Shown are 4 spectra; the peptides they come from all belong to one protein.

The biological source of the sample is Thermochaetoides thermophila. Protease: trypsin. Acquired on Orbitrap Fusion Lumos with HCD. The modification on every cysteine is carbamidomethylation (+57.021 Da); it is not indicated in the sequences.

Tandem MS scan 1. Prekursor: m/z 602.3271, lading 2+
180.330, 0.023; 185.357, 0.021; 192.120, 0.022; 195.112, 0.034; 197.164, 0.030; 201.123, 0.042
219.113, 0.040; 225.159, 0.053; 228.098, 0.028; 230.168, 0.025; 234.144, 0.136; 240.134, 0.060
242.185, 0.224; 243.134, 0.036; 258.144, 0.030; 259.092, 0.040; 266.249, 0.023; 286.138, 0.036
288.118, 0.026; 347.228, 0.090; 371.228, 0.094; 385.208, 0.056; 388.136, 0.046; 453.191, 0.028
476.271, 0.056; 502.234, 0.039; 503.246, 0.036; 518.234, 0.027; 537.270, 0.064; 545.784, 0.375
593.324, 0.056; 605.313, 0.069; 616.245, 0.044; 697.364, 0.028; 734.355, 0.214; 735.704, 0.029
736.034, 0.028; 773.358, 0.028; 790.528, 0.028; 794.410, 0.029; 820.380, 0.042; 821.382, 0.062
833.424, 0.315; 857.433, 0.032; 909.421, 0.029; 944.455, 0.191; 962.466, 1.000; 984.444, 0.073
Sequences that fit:
1) LKEVEEELSK | almost certain, 99%
Ions assigned: 201.123 is internal-LS, 225.159 is b2-NH3, 234.144 is y2, 240.134 is internal-KE-H2O, 242.185 is b2, 243.134 is internal-EL, 258.144 is internal-KE, 259.092 is internal-EE, 347.228 is y3, 371.228 is b3, 388.136 is internal-EEE, 476.271 is y4, 537.270 is y9-NH3++, 545.784 is y9++, 593.324 is p-H2O++, 605.313 is y5, 734.355 is y6, 833.424 is y7, 944.455 is y8-H2O, 962.466 is y8

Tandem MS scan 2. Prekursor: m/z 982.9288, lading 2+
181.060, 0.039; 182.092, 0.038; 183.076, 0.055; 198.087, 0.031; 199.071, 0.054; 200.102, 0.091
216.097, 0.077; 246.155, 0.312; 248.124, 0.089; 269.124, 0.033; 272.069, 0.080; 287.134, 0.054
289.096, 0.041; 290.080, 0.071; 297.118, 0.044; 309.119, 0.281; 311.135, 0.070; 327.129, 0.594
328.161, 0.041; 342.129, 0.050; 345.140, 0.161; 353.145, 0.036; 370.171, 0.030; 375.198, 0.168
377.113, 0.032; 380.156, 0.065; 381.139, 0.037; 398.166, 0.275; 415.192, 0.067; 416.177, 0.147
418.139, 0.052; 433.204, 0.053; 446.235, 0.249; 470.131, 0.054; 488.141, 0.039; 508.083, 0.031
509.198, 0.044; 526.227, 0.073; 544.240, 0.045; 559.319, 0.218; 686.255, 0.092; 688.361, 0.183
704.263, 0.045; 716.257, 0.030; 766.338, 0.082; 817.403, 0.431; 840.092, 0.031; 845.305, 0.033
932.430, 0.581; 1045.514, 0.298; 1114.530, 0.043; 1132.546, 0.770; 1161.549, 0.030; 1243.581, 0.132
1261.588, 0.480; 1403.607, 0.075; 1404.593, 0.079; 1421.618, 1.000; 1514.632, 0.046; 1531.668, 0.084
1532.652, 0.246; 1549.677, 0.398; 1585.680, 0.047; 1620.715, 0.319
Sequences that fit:
1) ESQAQCESLDEELAEAR | almost certain, 99%
Ions assigned: 198.087 is internal-SQ-H2O, 199.071 is b2-H2O, 200.102 is internal-QA, 216.097 is internal-SQ, 246.155 is y2, 269.124 is internal-SQA-H2O, 272.069 is internal-CE-H2O, 287.134 is internal-SQA, 289.096 is internal-QC, 290.080 is internal-CE, 327.129 is b3-H2O, 328.161 is internal-QAQ, 345.140 is b3, 375.198 is y3, 377.113 is internal-CES, 398.166 is b4-H2O, 415.192 is internal-SQAQ, 416.177 is b4, 418.139 is internal-QCE, 446.235 is y4, 526.227 is b5-H2O, 544.240 is b5, 559.319 is y5, 686.255 is b6-H2O, 688.361 is y6, 704.263 is b6, 766.338 is y13-H2O++, 817.403 is y7, 932.430 is y8, 1045.514 is y9, 1114.530 is y10-H2O, 1132.546 is y10, 1243.581 is y11-H2O, 1261.588 is y11, 1403.607 is y12-H2O, 1404.593 is y12-NH3, 1421.618 is y12, 1531.668 is y13-H2O, 1532.652 is y13-NH3, 1549.677 is y13, 1620.715 is y14

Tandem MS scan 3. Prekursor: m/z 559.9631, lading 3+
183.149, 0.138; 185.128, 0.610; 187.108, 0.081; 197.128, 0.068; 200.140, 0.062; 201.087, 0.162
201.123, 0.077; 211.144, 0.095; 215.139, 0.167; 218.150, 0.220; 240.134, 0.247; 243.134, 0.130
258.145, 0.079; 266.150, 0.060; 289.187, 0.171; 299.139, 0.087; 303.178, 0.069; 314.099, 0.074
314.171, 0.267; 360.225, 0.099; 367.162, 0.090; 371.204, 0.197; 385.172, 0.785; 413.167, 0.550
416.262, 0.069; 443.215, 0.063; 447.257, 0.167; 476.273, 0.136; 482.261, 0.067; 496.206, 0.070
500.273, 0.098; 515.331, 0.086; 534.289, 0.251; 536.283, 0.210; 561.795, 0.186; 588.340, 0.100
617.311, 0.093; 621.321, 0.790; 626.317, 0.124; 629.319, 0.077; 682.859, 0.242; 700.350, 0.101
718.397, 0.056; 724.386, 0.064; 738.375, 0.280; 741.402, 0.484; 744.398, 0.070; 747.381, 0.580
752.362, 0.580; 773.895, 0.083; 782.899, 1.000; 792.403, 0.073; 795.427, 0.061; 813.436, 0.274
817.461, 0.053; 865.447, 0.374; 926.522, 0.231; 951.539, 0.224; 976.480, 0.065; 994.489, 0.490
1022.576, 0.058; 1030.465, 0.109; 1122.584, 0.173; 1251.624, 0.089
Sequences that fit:
1) IAELEKELMSSSAAAK | almost certain, 99%
Ions assigned: 185.128 is b2, 200.140 is y2-H2O, 201.087 is internal-AE, 201.123 is y2-NH3, 215.139 is internal-EL-CO, 218.150 is y2, 240.134 is internal-EK-H2O, 243.134 is internal-EL, 258.145 is internal-EK, 289.187 is y3, 314.171 is b3, 360.225 is y4, 443.215 is internal-AELE, 447.257 is y5, 500.273 is internal-ELEK, 534.289 is y6, 561.795 is y11++, 617.311 is y12-H2O++, 621.321 is y7, 626.317 is y12++, 682.859 is y13++, 738.375 is y14-H2O++, 747.381 is y14++, 752.362 is y8, 773.895 is y15-H2O++, 782.899 is y15++, 795.427 is b7-H2O, 813.436 is b7, 865.447 is y9, 926.522 is b8, 976.480 is y10-H2O, 994.489 is y10, 1122.584 is y11, 1251.624 is y12

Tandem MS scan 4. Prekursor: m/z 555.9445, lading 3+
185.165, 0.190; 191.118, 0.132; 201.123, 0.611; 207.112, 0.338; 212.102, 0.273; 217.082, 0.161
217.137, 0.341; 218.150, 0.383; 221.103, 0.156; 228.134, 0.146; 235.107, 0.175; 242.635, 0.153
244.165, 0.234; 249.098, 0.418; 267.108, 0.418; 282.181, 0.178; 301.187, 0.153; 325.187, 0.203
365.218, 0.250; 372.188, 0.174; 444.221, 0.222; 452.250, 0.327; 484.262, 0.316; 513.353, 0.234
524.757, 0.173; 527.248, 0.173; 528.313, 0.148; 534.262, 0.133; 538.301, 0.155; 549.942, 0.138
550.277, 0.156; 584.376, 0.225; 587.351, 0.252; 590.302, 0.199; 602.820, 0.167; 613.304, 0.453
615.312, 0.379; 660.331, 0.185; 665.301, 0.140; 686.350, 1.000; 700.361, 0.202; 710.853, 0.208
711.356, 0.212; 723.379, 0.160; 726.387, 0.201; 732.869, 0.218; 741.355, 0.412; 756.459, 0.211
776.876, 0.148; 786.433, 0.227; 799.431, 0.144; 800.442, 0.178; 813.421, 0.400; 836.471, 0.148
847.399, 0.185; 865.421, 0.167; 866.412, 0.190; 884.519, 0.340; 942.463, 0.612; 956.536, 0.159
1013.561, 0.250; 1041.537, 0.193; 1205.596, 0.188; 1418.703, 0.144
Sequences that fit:
1) EHSASLVESLEHATR | almost certain, 99%
Ions assigned: 242.635 is y4++, 249.098 is b2-H2O, 267.108 is b2, 484.262 is y4, 549.942 is p-H2O+++, 550.277 is p-H2O+++ isotope, 613.304 is y5, 700.361 is y13++, 726.387 is y6, 813.421 is y7, 942.463 is y8, 1041.537 is y9
Likely interfering peptide: TVMKESSTIAYSFAK/3 at m/z 554.95, with 201.123 is b2, 218.150 is y2, 365.218 is y3, 452.250 is y4, 615.312 is y5, 686.350 is y6, 799.431 is y7

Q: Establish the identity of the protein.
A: GRIP domain-containing protein (CTHT_0011310, G0S0U9, Chaetomium thermophilum).

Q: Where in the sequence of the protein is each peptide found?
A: EHSASLVESLEHATR (339-353), LKEVEEELSK (393-402), IAELEKELMSSSAAAK (620-635), ESQAQCESLDEELAEAR (859-875).

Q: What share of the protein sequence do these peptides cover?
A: 58 of 1110 residues; coverage 5%.